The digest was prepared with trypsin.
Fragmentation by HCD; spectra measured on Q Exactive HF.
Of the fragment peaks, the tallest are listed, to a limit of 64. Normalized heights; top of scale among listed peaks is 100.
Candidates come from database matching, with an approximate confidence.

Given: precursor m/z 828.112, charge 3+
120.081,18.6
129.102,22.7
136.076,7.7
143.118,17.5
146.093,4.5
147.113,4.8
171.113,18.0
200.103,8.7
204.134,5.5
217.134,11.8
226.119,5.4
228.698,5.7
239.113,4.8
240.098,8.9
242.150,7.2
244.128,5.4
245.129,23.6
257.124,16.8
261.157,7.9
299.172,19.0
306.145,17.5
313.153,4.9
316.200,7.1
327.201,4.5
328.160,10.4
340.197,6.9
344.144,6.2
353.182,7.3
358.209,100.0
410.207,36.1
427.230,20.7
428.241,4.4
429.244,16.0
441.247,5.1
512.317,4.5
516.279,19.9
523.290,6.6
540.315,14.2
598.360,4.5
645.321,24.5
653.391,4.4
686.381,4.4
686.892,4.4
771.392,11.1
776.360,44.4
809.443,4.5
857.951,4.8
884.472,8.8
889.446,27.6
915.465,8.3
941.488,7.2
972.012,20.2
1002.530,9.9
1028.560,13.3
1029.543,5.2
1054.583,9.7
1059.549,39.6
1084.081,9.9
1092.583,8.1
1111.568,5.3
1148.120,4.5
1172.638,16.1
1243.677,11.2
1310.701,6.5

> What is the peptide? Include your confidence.
VAQQILDDLDKALGLLMESAPGGK
Chance of being right: 99%

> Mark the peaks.
mz,ion
129.102,y1-H2O
143.118,a2
147.113,y1
171.113,b2
200.103,internal-AQ
204.134,y2
226.119,internal-APG
242.150,internal-QI
244.128,y3-NH3
257.124,internal-QQ
261.157,y3
299.172,b3
313.153,internal-SAPG
328.160,internal-AQQ
340.197,y4-H2O
344.144,internal-LDD
358.209,y4
410.207,b4-NH3
427.230,b4
429.244,y5
441.247,internal-AQQI
512.317,a5
516.279,y6
523.290,b5-NH3
540.315,b5
645.321,y7
653.391,b6
686.381,y14^2
776.360,y8
857.951,y17^2
889.446,y9
915.465,y18^2
972.012,y19^2
1002.530,y10
1028.560,y20^2
1059.549,y11
1084.081,y21-NH3^2
1092.583,y21^2
1111.568,b10
1172.638,y12
1243.677,y13
1310.701,b12

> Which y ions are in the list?
y1, y2, y3, y4, y5, y6, y7, y8, y9, y10, y11, y12, y13, y14, y17, y18, y19, y20 and y21.

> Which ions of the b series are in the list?
b2, b3, b4, b5, b6, b10 and b12.

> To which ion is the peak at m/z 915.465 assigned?
m/z 915.465 represents y18^2, namely the last 18 residues (DDLDKALGLLMESAPGGK), charge 2+.